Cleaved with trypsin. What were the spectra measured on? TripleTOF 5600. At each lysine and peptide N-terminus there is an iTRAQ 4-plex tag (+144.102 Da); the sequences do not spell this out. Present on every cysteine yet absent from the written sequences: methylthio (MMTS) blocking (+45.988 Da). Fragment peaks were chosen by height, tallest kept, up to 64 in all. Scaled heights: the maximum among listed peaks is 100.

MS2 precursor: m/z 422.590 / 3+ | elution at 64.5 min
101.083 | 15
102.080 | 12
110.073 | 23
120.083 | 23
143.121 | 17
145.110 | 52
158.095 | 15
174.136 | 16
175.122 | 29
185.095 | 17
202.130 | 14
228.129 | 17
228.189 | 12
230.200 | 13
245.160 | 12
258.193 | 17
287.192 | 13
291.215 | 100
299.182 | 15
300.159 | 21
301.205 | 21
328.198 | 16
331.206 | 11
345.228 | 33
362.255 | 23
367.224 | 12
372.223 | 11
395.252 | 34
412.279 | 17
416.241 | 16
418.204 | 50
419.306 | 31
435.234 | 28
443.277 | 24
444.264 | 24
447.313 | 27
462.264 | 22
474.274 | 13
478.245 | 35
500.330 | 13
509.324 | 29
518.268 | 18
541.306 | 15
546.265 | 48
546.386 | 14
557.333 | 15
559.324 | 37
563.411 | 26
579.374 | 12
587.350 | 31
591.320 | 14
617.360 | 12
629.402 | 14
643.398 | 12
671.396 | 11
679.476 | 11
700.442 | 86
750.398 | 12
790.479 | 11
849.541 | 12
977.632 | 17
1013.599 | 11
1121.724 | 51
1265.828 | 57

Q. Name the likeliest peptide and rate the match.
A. LHLAQPSLSR
Confidence: very high

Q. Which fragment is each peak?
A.
| m/z | ion |
|---|---|
| 110.073 | imm H |
| 145.110 | intact tag |
| 158.095 | y1-NH3 |
| 175.122 | y1 |
| 230.200 | a1 |
| 258.193 | b1 |
| 395.252 | b2 |
| 444.264 | y4-H2O |
| 462.264 | y4 |
| 541.306 | y5-H2O |
| 559.324 | y5 |
| 579.374 | b4 |